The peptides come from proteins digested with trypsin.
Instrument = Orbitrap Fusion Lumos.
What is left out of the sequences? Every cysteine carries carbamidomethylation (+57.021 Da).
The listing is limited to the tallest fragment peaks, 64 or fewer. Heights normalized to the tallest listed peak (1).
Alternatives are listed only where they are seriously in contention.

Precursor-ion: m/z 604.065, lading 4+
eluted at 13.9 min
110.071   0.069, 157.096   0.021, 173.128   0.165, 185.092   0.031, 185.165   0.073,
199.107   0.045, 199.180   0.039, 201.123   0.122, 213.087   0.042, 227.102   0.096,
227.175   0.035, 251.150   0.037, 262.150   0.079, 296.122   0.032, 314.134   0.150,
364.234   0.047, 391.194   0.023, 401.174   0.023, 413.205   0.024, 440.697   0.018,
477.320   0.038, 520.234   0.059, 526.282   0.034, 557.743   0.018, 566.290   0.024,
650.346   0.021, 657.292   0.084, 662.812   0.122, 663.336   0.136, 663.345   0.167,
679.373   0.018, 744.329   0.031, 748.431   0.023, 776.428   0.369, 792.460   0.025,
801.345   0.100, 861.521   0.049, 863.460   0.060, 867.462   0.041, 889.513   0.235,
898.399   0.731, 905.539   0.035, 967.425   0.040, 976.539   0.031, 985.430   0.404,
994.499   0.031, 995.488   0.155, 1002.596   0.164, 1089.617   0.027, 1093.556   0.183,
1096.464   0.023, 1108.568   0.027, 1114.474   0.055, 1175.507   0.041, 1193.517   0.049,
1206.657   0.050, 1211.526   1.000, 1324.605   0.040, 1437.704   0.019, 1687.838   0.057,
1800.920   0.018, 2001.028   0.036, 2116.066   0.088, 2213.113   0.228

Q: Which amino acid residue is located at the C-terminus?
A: R, that is, arginine.

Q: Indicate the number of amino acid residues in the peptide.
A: Residues: 22.

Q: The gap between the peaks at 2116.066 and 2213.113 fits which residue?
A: They sit 97.047 apart, and that matches proline (P) (residue mass 97.053).

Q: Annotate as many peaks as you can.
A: 1211.526: y11, 898.399: y8, 985.430: y9, 2213.113: y20, 663.345: internal PDTVLH, 173.128: a2, 314.134: internal PDT, 201.123: b2, 662.812: y12 2+, 801.345: y7, 227.102: internal PE, 2116.066: y19, 657.292: y5, 262.150: y2, 110.071: imm. H, 863.460: b8, 520.234: y4, 1687.838: y15, 1114.474: y10, 1193.517: y11-H2O, 364.234: internal LHL, 199.107: internal PE-CO, 213.087: internal PD, 1324.605: y12, 967.425: y9-H2O, 199.180: internal LI-CO, 477.320: internal LHLI, 251.150: internal LH, 2001.028: y18, 227.175: internal LI, 526.282: internal PDTVL, 296.122: internal PDT-H2O, 185.092: internal SP, 744.329: y6, 976.539: b9, 1089.617: b10, 413.205: b4, 401.174: y7 2+, 1096.464: y10-H2O, 391.194: y3, 157.096: internal SP-CO, 1437.704: y13, 557.743: y10 2+, 1800.920: y16, 440.697: y8-H2O 2+

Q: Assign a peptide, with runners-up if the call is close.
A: ISPDTVLHLILPESPGSHEESR (0.99)